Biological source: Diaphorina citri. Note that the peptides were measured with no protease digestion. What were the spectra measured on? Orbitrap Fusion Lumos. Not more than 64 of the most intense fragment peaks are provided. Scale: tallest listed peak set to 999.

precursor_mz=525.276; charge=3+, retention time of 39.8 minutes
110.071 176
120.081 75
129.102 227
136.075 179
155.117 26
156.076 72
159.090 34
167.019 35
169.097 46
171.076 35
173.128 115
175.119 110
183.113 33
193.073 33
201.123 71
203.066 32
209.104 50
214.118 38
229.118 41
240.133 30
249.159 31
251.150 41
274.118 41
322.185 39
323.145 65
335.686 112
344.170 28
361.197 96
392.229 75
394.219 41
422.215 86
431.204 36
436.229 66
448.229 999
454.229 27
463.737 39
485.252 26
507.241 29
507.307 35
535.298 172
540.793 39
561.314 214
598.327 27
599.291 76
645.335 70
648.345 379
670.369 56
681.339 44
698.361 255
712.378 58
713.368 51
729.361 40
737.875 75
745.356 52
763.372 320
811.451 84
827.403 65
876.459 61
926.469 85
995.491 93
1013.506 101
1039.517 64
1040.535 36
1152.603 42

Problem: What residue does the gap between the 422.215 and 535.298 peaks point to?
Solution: Measured gap 113.083 versus residue mass 113.084: a match to leucine or isoleucine (L/I).

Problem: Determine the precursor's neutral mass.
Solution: From (m/z − 1.00728) × 3 we get 1572.806 Da.

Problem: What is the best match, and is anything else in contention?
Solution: VNAHLYLDSISWR
Reliability: very high

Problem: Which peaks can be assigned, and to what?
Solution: 110.071 is imm(H) | 136.075 is imm(Y) | 159.090 is imm(W) | 173.128 is int. SI-CO | 175.119 is y1 | 183.113 is int. SI-H2O | 201.123 is int. SI | 203.066 is int. DS | 209.104 is int. AH | 214.118 is b2 | 229.118 is int. LD | 251.150 is int. HL | 274.118 is int. SW | 322.185 is int. AHL | 323.145 is int. NAH | 344.170 is y2-NH3 | 361.197 is y2 | 394.219 is a4 | 422.215 is b4 | 431.204 is y3-NH3 | 436.229 is int. NAHL | 448.229 is y3 | 463.737 is b8 2+ | 485.252 is int. AHLY | 507.307 is a5 | 535.298 is b5 | 561.314 is y4 | 645.335 is y10 2+ | 648.345 is y5 | 670.369 is a6 | 681.339 is b6-NH3 | 698.361 is b6 | 729.361 is y12-NH3 2+ | 737.875 is y12 2+ | 745.356 is y6-H2O | 763.372 is y6 | 811.451 is b7 | 876.459 is y7 | 926.469 is b8 | 995.491 is b9-H2O | 1013.506 is b9 | 1039.517 is y8 | 1152.603 is y9

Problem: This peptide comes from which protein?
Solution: Uncharacterized protein LOC113469268 (LOC113469268, A0A3Q0J7F0), residues 452 to 464.

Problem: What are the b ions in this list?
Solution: b2, b4, b5, b6, b7, b8 and b9.

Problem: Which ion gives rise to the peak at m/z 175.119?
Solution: The ion y1 gives the peak at m/z 175.119; it corresponds to the last residue (R), charge 1+.